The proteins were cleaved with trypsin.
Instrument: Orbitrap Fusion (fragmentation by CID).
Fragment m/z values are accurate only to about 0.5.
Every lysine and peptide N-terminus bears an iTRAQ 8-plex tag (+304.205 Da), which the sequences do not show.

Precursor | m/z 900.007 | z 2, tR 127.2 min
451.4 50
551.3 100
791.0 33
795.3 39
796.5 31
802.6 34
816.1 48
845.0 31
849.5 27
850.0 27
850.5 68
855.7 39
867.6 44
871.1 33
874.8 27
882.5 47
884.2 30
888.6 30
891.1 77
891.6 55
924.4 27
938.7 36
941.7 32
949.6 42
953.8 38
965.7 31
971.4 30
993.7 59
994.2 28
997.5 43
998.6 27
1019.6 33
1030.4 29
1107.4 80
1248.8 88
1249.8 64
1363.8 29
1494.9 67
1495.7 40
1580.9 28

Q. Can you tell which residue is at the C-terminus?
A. It is lysine (K).

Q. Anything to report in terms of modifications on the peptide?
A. Nope.

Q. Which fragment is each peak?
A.
451.4,y1+ +K
802.6,y4+ +HTI
949.6,y5+ +F
1248.8,y7+ +WI
1363.8,y8+ +D
551.3,b2+ +MD
850.5,b4+ +WI
997.5,b5+ +F
891.1,parent-H2O++
998.6,b5+ iso1
1249.8,y7+ iso1

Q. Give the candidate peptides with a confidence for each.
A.
  MDWIFHTIK 0.98

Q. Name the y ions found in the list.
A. y1, y4, y5, y7 and y8.

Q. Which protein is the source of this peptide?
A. Phosphatidylinositol 4,5-bisphosphate 3-kinase catalytic subunit alpha isoform (Pik3ca, P42337), residues 1055 to 1063.

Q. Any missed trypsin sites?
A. Count: 0.